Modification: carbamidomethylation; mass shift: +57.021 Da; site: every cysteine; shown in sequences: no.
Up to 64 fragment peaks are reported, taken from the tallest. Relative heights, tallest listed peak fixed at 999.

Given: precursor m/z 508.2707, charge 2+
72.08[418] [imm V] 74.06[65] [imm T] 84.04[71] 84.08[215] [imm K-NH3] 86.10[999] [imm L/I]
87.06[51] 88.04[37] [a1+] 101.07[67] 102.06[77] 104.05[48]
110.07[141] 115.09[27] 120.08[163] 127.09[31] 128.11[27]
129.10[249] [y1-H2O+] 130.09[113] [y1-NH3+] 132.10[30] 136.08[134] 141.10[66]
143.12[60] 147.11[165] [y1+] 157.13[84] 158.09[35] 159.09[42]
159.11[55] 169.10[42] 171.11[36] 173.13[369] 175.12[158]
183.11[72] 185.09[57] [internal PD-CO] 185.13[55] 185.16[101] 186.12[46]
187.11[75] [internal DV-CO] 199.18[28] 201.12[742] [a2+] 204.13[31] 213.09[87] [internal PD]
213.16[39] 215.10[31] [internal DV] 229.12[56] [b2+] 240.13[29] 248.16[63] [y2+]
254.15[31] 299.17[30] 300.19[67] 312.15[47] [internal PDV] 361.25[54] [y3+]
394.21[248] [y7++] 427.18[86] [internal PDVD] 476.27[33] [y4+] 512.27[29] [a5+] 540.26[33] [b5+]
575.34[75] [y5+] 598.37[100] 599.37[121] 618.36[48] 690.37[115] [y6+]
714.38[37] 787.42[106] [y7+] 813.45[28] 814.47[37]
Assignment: DLPDVDLTK [99%]
Formula: C44H74N10O17
Theoretical neutral mass: 1014.5233 Da
Mass error: +3.4 ppm
Bonds covered: 7 of 8
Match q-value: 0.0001
Measured neutral mass: 1014.527 Da
Stretches of unproven order: D1-L2

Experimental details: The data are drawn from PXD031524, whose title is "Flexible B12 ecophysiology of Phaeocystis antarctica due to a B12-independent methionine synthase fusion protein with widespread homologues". Taxonomy: Phaeocystis antarctica. Protein cleavage by trypsin. For these measurements the instrument was Q Exactive.